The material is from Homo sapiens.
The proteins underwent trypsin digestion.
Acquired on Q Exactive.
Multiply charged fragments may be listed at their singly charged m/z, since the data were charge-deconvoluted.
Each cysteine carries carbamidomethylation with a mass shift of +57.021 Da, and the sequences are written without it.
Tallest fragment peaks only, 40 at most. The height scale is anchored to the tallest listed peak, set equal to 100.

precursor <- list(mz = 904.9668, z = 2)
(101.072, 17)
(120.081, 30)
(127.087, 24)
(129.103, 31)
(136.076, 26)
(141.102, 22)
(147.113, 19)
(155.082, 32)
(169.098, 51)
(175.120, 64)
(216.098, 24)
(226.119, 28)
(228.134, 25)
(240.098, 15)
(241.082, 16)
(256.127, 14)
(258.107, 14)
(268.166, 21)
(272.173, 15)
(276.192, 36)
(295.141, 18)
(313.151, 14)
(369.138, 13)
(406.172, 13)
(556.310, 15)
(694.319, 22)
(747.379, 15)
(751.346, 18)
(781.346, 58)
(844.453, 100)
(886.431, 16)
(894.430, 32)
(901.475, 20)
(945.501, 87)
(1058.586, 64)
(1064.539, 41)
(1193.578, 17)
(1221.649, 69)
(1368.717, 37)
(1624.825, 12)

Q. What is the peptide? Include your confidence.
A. GPASQFYITPSTSLSPR - very high

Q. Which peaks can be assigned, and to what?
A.
- 101.072: immonium Q
- 120.081: immonium F
- 127.087: a2
- 136.076: immonium Y
- 141.102: internal-PA-CO
- 155.082: b2
- 169.098: internal-PA
- 175.120: y1
- 216.098: internal-SQ
- 226.119: b3
- 256.127: internal-PAS
- 272.173: y2
- 295.141: b4-H2O
- 313.151: b4
- 694.319: internal-PASQFY
- 751.346: b7
- 844.453: y8
- 945.501: y9
- 1058.586: y10
- 1221.649: y11
- 1368.717: y12

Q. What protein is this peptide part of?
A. YLP motif-containing protein 1 (YLPM1, P49750), residues 815 to 831.